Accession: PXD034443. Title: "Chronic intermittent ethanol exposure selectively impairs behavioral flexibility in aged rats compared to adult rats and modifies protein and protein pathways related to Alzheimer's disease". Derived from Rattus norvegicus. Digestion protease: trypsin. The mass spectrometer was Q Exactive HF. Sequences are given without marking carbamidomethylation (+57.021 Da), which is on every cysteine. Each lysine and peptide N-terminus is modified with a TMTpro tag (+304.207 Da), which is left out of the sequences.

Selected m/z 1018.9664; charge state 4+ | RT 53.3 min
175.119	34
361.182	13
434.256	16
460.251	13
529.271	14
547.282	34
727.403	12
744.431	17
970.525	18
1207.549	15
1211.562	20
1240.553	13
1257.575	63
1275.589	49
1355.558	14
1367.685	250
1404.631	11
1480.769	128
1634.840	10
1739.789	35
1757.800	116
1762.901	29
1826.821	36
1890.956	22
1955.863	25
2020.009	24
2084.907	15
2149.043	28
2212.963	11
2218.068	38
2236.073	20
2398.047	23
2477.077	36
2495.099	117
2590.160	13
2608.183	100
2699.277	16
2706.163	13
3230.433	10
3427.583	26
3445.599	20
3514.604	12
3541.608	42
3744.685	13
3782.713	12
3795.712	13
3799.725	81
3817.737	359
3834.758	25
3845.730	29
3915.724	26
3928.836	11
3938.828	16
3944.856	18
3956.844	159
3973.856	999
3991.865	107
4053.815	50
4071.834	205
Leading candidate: EGPRPEQGPDIPGQQEES[+79.9663]PQQEPSSERGDSVGER (0.95)
Modifications: phosphorylation on S18; Molecular formula: C157[13C]7H260N49[15N]2O68P; Monoisotopic mass: 4071.8368 Da; Share of listed intensity explained: 37%; Bond coverage: 17 of 33; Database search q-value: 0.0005; Precursor neutral mass: 4071.836 Da
Peak labels: y1 at 175.119, y3 at 361.182, y4 at 460.251, y5 at 547.282, y12 at 1275.589, y13 at 1404.631, y16 at 1757.800, y24 at 2706.163, b1 at 434.256, b4 at 744.431, b6 at 970.525, b10 at 1367.685, b11 at 1480.769, b13 at 1634.840, b14 at 1762.901, b15 at 1890.956, b16 at 2020.009, b17 at 2149.043, y5-H2O at 529.271, y12-H2O at 1257.575, y16-H2O at 1739.789, y17-H3PO4 at 1826.821, y18-H3PO4 at 1955.863, y19-H3PO4 at 2084.907, y20-H3PO4 at 2212.963, y22-H3PO4 at 2398.047, y23-H3PO4 at 2495.099, y24-H3PO4 at 2608.183, y33-H3PO4 at 3541.608, b4-NH3 at 727.403, b18-H3PO4 at 2218.068